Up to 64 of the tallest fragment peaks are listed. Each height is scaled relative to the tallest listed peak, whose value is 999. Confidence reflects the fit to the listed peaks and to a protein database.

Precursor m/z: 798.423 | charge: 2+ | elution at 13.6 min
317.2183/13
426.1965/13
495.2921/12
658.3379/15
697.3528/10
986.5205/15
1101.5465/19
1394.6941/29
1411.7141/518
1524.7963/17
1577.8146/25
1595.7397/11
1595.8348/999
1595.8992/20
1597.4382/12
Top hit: ALPNVDATRPEDLGK (90%)
PTMs: none; Molecular formula: C68H114N20O24; Explained intensity: 96%; Cleavages seen: 6 of 14; Observed mass: 1594.831 Da; Termini: one end was not made by the enzyme; Order not fixed by the main ion series: P3-V5, A7-R9, P10-D12, L13-K15
Annotation: y3 at 317.22, internal PNVD at 426.20, b5 at 495.29, y6 at 658.34, y13-H2O 2+ at 697.35, y9 at 986.52, y10 at 1101.55, y13-NH3 at 1394.69, y13 at 1411.71, y14 at 1524.80, prec at 1595.83

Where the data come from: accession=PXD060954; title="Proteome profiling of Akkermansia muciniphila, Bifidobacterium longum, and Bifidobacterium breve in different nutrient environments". The sample originates from Akkermansia muciniphila ATCC BAA-835. Sample details: strain: ATCC BAA-835; treatment: monoculture; medium: BHI base medium; material: cell pellet; time: 24 h. Digestion was done with trypsin. The instrument in this experiment was timsTOF Pro.